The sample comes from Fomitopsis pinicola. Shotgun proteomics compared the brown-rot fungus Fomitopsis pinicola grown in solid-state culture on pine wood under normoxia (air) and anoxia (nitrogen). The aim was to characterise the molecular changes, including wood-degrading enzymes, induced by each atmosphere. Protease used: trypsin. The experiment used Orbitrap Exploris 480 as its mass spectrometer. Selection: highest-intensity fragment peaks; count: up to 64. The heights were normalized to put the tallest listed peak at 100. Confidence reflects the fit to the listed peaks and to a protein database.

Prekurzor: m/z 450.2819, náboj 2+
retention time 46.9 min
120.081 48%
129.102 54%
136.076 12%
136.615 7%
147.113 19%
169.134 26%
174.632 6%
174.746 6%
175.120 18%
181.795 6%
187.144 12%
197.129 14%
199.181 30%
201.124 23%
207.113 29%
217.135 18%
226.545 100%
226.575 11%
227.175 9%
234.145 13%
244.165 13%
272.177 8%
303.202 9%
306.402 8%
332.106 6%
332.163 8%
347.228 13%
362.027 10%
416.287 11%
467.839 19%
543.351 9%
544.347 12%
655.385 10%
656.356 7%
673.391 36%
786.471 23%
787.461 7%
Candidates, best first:
- LLEQLGVK, 95%
- LIEQLGVK, 5%
These differ only by I and L, which have the same mass.
Theoretical neutral mass: 898.5488 Da
Measured neutral mass: 898.549 Da
Order taken from the database: G6-V7
Peaks accounted for under the best match: y1-H2O at 129.102 | y1 at 147.113 | a2 at 199.181 | b2 at 227.175 | y3 at 303.202 | y4 at 416.287 | y5 at 544.347 | y6-H2O at 655.385 | y6-NH3 at 656.356 | y6 at 673.391 | y7 at 786.471